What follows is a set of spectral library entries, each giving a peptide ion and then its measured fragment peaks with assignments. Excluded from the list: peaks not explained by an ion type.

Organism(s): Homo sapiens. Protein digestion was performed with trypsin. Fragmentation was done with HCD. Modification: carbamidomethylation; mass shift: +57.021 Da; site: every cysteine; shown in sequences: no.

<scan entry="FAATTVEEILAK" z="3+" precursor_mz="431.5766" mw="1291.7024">
<peakList>
<p mz="102.056" intensity="59" label="E immonium"/>
<p mz="115.087" intensity="11" label="int. AA-CO"/>
<p mz="120.081" intensity="92" label="F immonium"/>
<p mz="129.103" intensity="55" label="y1-H2O+"/>
<p mz="130.087" intensity="29" label="y1-NH3+"/>
<p mz="143.082" intensity="11" label="int. AA"/>
<p mz="147.113" intensity="62" label="y1+"/>
<p mz="173.093" intensity="9" label="int. AT"/>
<p mz="191.118" intensity="26" label="a2+"/>
<p mz="199.181" intensity="10" label="int. IL-CO"/>
<p mz="200.140" intensity="15" label="y2-H2O+"/>
<p mz="201.124" intensity="28" label="y2-NH3+"/>
<p mz="215.140" intensity="13" label="int. EI-CO"/>
<p mz="218.151" intensity="95" label="y2+"/>
<p mz="219.113" intensity="54" label="b2+"/>
<p mz="227.176" intensity="14" label="int. IL"/>
<p mz="229.119" intensity="16" label="int. VE"/>
<p mz="241.082" intensity="12" label="int. EE-H2O"/>
<p mz="243.134" intensity="14" label="int. EI"/>
<p mz="259.093" intensity="33" label="int. EE"/>
<p mz="290.151" intensity="23" label="b3+"/>
<p mz="331.235" intensity="73" label="y3+"/>
<p mz="354.168" intensity="26" label="int. EEI-H2O"/>
<p mz="356.220" intensity="9" label="int. EIL"/>
<p mz="372.177" intensity="31" label="int. EEI"/>
<p mz="373.186" intensity="26" label="b4-H2O+"/>
<p mz="444.319" intensity="43" label="y4+"/>
<p mz="474.236" intensity="50" label="b5-H2O+"/>
<p mz="492.243" intensity="10" label="b5+"/>
<p mz="573.366" intensity="44" label="y5+"/>
<p mz="684.397" intensity="32" label="y6-H2O+"/>
<p mz="702.406" intensity="100" label="y6+"/>
</peakList>
</scan>
Confidence: firm

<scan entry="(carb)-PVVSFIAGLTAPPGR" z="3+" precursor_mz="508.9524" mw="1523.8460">
<peakList>
<p mz="120.081" intensity="12" label="F immonium"/>
<p mz="141.065" intensity="65" label="b1+"/>
<p mz="145.097" intensity="4" label="int. TA-CO"/>
<p mz="173.091" intensity="5" label="int. TA"/>
<p mz="175.118" intensity="7" label="y1+"/>
<p mz="185.128" intensity="3" label="int. IA"/>
<p mz="187.108" intensity="1" label="int. VS"/>
<p mz="207.112" intensity="8" label="int. SF-CO"/>
<p mz="212.138" intensity="28" label="a2+"/>
<p mz="213.626" intensity="14" label="y4++"/>
<p mz="233.163" intensity="5" label="int. FI-CO"/>
<p mz="235.107" intensity="10" label="int. SF"/>
<p mz="240.133" intensity="56" label="b2+"/>
<p mz="242.148" intensity="1" label="int. IAG"/>
<p mz="261.159" intensity="3" label="int. FI"/>
<p mz="270.144" intensity="4" label="int. TAP"/>
<p mz="311.206" intensity="3" label="a3+"/>
<p mz="312.165" intensity="4" label="y3-NH3+"/>
<p mz="316.165" intensity="9" label="int. VSF-H2O"/>
<p mz="329.192" intensity="14" label="y3+"/>
<p mz="334.174" intensity="5" label="int. VSF"/>
<p mz="339.201" intensity="20" label="b3+"/>
<p mz="343.196" intensity="1" label="int. AGLT"/>
<p mz="348.189" intensity="7" label="int. SFI"/>
<p mz="408.224" intensity="27" label="b4-H2O+"/>
<p mz="409.219" intensity="19" label="y4-NH3+"/>
<p mz="426.244" intensity="100" label="y4+"/>
<p mz="497.281" intensity="37" label="y5+"/>
<p mz="555.290" intensity="19" label="b5-H2O+"/>
<p mz="573.301" intensity="3" label="b5+"/>
<p mz="598.328" intensity="49" label="y6+"/>
<p mz="686.381" intensity="8" label="b6+"/>
<p mz="711.410" intensity="6" label="y7+"/>
<p mz="750.424" intensity="8" label="y8-H2O+"/>
<p mz="757.420" intensity="3" label="b7+"/>
<p mz="768.432" intensity="27" label="y8+"/>
<p mz="821.456" intensity="9" label="y9-H2O+"/>
<p mz="839.468" intensity="26" label="y9+"/>
<p mz="934.540" intensity="3" label="y10-H2O+"/>
<p mz="952.556" intensity="4" label="y10+"/>
</peakList>
</scan>
Confidence: firm

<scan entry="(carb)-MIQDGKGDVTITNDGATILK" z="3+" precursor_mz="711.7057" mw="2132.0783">
<peakList>
<p mz="187.145" intensity="16" label="y3++"/>
<p mz="229.155" intensity="18" label="y4-NH3++"/>
<p mz="244.093" intensity="8" label="int. DGA"/>
<p mz="260.196" intensity="15" label="y2+"/>
<p mz="286.175" intensity="9" label="int. ATI"/>
<p mz="288.137" intensity="12" label="b2+"/>
<p mz="373.281" intensity="8" label="y3+"/>
<p mz="474.332" intensity="9" label="y4+"/>
<p mz="602.387" intensity="30" label="y6+"/>
<p mz="717.415" intensity="28" label="y7+"/>
<p mz="831.457" intensity="54" label="y8+"/>
<p mz="859.450" intensity="10" label="y17++"/>
<p mz="888.380" intensity="24" label="b8+"/>
<p mz="914.977" intensity="13" label="y18-NH3++"/>
<p mz="915.479" intensity="30" label="y9-NH3+"/>
<p mz="932.504" intensity="100" label="y9+"/>
<p mz="987.465" intensity="13" label="b9+"/>
<p mz="1028.546" intensity="11" label="y10-NH3+"/>
<p mz="1045.598" intensity="17" label="y10+"/>
<p mz="1070.496" intensity="30" label="b10-H2O+"/>
<p mz="1088.514" intensity="11" label="b10+"/>
<p mz="1146.628" intensity="14" label="y11+"/>
</peakList>
</scan>
Confidence: firm